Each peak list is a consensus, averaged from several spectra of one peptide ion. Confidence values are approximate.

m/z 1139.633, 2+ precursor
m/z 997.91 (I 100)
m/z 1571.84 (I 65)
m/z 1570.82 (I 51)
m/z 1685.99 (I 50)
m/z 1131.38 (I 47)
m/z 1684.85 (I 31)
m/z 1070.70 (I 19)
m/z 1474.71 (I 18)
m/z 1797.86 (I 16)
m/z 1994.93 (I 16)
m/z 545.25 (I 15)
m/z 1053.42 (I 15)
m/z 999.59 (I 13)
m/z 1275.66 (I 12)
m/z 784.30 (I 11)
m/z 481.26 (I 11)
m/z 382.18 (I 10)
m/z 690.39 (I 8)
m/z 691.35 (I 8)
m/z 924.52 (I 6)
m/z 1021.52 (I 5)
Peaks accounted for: 382.18 = b4, 481.26 = b5, 690.39 = b7-18, 997.91 = y19^2, 999.59 = y9, 1070.70 = y10, 1570.82 = y15, 1684.85 = y16, 1797.86 = y17
Plausible peptides:
1. GKVPVINPNSMAALGIEVVDVR | probable, 90%
Formula: C100H172N28O30S
Matched intensity: 49%
Protein match: Modulator of FtsH protease HflC (hflC, P0ABC3)
Location: 188-209
Organism: Escherichia coli
Order taken from the database: G1-V3, P8-A12, L14-R22

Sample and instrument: Sample origin: Escherichia coli. The data were collected using HCD fragmentation. Low-resolution MS/MS; allow 0.5 m/z on fragment masses.